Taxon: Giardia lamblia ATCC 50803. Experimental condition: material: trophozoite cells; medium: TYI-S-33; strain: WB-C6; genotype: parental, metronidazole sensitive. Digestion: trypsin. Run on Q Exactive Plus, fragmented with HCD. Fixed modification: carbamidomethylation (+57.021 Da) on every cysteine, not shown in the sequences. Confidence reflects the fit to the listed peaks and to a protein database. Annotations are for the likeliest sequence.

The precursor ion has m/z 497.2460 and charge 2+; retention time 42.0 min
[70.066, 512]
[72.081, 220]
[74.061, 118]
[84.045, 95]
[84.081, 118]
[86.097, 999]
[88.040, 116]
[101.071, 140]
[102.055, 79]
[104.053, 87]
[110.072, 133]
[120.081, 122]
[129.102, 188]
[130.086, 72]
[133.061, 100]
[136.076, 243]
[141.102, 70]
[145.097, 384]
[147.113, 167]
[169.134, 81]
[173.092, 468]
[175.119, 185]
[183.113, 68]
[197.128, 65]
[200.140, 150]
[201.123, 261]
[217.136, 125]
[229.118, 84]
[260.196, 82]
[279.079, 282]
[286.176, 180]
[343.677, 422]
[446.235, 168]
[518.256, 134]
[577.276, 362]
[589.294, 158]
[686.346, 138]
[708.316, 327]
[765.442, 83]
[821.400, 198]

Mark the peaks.
175.12 [y1], 446.24 [y4], 577.28 [y5], 708.32 [y6], 821.40 [y7], 173.09 [b2], 286.18 [b3], 74.06 [a1], 145.10 [a2], 84.05 [E-H2O immonium], 86.10 [L/I immonium], 102.06 [E immonium], 104.05 [M immonium]

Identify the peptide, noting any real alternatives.
TALMMAAER
Confidence: secure, 99%
Could also be: none in contention

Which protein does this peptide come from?
Kinase, NEK (GL50803_0016824, A8BFX3, Giardia intestinalis), residues 515 to 523 (other genes whose proteins hold it: 2).